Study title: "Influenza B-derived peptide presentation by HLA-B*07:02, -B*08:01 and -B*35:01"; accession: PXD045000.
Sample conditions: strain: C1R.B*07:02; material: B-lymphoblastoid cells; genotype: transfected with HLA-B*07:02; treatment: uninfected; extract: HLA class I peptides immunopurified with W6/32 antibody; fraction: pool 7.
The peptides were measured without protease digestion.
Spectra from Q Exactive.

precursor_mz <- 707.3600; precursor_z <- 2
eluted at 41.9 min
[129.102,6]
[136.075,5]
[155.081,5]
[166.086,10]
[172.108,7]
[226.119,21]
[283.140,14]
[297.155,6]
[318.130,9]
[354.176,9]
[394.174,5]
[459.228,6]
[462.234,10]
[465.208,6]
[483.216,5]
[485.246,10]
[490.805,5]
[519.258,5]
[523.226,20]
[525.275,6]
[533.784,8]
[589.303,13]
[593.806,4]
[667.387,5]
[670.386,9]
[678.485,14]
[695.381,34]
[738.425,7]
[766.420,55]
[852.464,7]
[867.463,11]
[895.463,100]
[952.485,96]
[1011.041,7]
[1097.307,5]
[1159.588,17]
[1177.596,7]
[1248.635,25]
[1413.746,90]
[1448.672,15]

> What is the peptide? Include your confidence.
SPRGSPLAEGPQAF - secure, 99%

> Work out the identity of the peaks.
ion	m/z
b9	895.463
b10	952.485
b8	766.420
b7	695.381
b13	1248.635
int PQ	226.119
b12-18	1159.588
int GPQ	283.140
b12^2	589.303
a9	867.463
y4	462.234
y1	166.086
b5	485.246
int GPQA	354.176
b12	1177.596
a8	738.425
b11^2	525.275
int PQA	297.155
int GP	155.081
a7	667.387
y5	519.258

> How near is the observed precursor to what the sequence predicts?
The calculated value is m/z 707.3597, and the resulting error is +0.4 ppm.

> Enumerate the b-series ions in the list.
b5, b7, b8, b9, b10, b11, b12 and b13.